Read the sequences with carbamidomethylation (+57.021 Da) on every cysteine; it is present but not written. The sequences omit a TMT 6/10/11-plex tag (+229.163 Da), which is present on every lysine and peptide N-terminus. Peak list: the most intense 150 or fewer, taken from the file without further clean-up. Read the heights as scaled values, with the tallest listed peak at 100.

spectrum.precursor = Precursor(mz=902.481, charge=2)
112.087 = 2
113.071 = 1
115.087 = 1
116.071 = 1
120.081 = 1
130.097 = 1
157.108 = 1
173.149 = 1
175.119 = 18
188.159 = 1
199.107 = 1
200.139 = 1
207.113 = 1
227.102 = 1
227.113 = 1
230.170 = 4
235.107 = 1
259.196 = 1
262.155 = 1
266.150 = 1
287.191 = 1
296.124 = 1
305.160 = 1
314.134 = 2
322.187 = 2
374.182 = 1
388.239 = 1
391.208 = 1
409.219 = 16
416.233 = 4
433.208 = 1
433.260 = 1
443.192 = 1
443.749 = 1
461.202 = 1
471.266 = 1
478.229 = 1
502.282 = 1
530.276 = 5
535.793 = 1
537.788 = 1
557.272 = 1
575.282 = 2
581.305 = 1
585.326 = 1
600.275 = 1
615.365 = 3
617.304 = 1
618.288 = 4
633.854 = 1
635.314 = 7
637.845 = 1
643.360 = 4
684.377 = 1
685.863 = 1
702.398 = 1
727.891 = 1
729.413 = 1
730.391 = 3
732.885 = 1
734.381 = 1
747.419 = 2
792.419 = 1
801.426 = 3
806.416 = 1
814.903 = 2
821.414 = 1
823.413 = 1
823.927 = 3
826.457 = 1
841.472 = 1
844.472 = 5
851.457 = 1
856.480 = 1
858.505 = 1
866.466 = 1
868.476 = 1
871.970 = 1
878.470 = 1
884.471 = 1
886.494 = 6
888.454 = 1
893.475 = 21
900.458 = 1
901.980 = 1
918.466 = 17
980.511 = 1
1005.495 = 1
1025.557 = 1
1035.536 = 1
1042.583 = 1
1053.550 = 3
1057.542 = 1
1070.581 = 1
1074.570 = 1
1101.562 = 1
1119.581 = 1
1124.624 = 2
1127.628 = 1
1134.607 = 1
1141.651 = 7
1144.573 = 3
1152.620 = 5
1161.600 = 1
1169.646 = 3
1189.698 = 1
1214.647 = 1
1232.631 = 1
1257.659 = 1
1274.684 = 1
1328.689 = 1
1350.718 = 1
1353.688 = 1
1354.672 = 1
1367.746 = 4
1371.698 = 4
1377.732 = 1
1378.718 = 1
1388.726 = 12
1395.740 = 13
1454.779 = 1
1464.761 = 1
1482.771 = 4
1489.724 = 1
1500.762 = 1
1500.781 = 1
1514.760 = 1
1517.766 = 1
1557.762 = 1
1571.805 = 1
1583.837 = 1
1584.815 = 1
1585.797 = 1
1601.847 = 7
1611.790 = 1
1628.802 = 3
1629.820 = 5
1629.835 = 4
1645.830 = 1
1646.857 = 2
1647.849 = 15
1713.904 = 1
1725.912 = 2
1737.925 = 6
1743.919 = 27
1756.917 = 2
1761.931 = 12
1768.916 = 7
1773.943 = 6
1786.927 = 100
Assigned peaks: 175.12 y(1)+, 322.19 y(2)+, 409.22 y(3)+, 635.31 y(5)+, 734.38 y(6)+, 821.41 y(7)+, 918.47 y(8)+, 1074.57 y(9)+, 537.79 y(9)++, 1161.60 y(10)+, 581.31 y(10)++, 1274.68 y(11)+, 637.85 y(11)++, 1388.73 y(12)+, 1517.77 y(13)+, 287.19 b(1)+, 416.23 b(2)+, 530.28 b(3)+, 643.36 b(4)+, 730.39 b(5)+, 886.49 b(6)+, 1070.58 b(8)+, 535.79 b(8)++, 1169.65 b(9)+, 585.33 b(9)++, 633.85 b(10)++, 1395.74 b(11)+, 1482.77 b(12)+, 1629.84 b(13)+, 157.11 y(1)-H2O+, 305.16 y(2)-NH3+, 391.21 y(3)-H2O+, 617.30 y(5)-H2O+, 618.29 y(5)-NH3+, 900.46 y(8)-H2O+, 1057.54 y(9)-NH3+, 1144.57 y(10)-NH3+, 1257.66 y(11)-NH3+, 1371.70 y(12)-NH3+, 685.86 y(12)-H2O++, 868.48 b(6)-H2O+, 1053.55 b(8)-NH3+, 1152.62 b(9)-NH3+, 1377.73 b(11)-H2O+, 1378.72 b(11)-NH3+, 1464.76 b(12)-H2O+, 732.89 b(12)-H2O++, 806.42 b(13)-H2O++, 259.20 a(1)+, 388.24 a(2)+, 502.28 a(3)+, 615.37 a(4)+, 702.40 a(5)+, 1042.58 a(8)+, 1141.65 a(9)+, 1367.75 a(11)+, 1454.78 a(12)+, 1601.85 a(13)+, 893.48 p-H2O++, 199.11 int PE-CO, 207.11 int SF-CO, 227.10 int PE, 235.11 int SF, 296.12 int PES-H2O, 314.13 int PES, 461.20 int PESF, 471.27 int NISR, 112.09 immonium R-NH3, 120.08 immonium F, 230.17 tag ion
Suggested sequence: GENISRPSVPESFR
Est. probability: 0.99
Could also be: none
PTMs: only the fixed ones
Chemical formula: C75[13C]4H127N22[15N]O25
Theoretical neutral mass: 1802.9478 Da
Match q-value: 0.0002
Measured neutral mass: 1802.947 Da
Residues whose order the peaks leave open: none

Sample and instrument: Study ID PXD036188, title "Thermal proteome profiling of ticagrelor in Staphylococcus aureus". The sample was sourced from Staphylococcus aureus. Sample conditions: tmt mix: ticagrelor doses and temperatures (2D thermal proteome profiling). Cleaved with trypsin. The instrument in this experiment was Q Exactive.